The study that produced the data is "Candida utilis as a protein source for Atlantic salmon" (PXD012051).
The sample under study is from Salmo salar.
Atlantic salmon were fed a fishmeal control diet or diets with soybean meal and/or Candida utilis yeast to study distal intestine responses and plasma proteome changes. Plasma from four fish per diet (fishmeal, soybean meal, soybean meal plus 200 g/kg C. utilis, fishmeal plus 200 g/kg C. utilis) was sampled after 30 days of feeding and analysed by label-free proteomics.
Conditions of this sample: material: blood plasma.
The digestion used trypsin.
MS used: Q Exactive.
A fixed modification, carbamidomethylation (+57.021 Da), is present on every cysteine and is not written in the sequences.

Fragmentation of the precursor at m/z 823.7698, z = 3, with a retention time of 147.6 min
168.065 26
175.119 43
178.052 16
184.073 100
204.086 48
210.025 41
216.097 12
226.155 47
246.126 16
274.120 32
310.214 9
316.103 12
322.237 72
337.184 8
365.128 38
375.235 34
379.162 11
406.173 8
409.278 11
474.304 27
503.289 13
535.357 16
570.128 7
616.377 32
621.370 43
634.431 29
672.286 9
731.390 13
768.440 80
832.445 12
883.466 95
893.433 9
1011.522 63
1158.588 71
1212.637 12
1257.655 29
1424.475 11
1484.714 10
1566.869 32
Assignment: GFCIAEPKPLVVFQDFFVSLR, 0.99
PTMs: only the fixed ones; Formula: C118H177N27O29S; Calculated monoisotopic mass: 2468.2926 Da; Precursor mass error: -2.0 ppm; Matched intensity: 61%; Bonds covered: 11 of 20; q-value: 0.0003; Observed mass: 2468.288 Da; Order taken from the database: G1-C3, I4-K8, P9-V11, S19-L20
Fragment matches:
- y1, 175.119
- PK internal, 226.155
- CI-CO internal, 246.126
- CI internal, 274.120
- PLV internal, 310.214
- b3, 365.128
- y3, 375.235
- PLVV internal, 409.278
- y4, 474.304
- PKPLV internal, 535.357
- y5, 621.370
- PKPLVV internal, 634.431
- y6, 768.440
- y7, 883.466
- y8, 1011.522
- y9, 1158.588
- b11, 1212.637
- y10, 1257.655
- y13, 1566.869